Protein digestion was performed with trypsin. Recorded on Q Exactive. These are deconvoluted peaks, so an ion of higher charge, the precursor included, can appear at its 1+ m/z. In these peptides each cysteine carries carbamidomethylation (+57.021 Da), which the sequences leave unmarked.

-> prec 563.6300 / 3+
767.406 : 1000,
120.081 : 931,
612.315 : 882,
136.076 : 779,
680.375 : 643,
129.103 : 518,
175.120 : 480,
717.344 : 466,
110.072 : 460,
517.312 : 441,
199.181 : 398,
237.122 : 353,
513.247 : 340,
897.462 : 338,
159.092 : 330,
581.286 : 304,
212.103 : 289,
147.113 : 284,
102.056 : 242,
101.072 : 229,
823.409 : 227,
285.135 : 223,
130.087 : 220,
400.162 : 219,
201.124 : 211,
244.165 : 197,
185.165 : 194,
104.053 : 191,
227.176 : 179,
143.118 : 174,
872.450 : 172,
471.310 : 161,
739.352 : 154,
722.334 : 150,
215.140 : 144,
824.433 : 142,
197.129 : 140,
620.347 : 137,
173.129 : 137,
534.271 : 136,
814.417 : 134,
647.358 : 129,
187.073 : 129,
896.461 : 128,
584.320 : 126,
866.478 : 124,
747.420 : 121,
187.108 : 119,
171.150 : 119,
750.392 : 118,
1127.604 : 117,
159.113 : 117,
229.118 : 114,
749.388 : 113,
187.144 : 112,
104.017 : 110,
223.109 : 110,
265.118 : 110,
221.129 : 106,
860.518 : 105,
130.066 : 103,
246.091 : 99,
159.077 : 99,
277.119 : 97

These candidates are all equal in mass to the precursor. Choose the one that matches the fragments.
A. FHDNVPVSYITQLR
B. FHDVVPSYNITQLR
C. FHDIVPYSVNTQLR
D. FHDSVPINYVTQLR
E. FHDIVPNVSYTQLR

E, sequence FHDIVPNVSYTQLR. Matched b and y ions stand at 4 for A, 4 for B, 6 for C, 4 for D and 10 for E.

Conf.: 99%
Ion assignments:
* 101.072 = imm(Q)
* 110.072 = imm(H)
* 120.081 = imm(F)
* 136.076 = imm(Y)
* 159.113 = VS-CO internal
* 175.120 = y1
* 187.108 = VS internal
* 197.129 = VP internal
* 201.124 = DI-CO internal
* 212.103 = PN internal
* 229.118 = DI internal
* 237.122 = YT-CO internal
* 265.118 = YT internal
* 285.135 = b2
* 400.162 = b3
* 513.247 = b4
* 517.312 = y4
* 584.320 = a5
* 612.315 = b5
* 680.375 = y5
* 749.388 = y6-H2O
* 767.406 = y6
* 823.409 = b7
* 866.478 = y7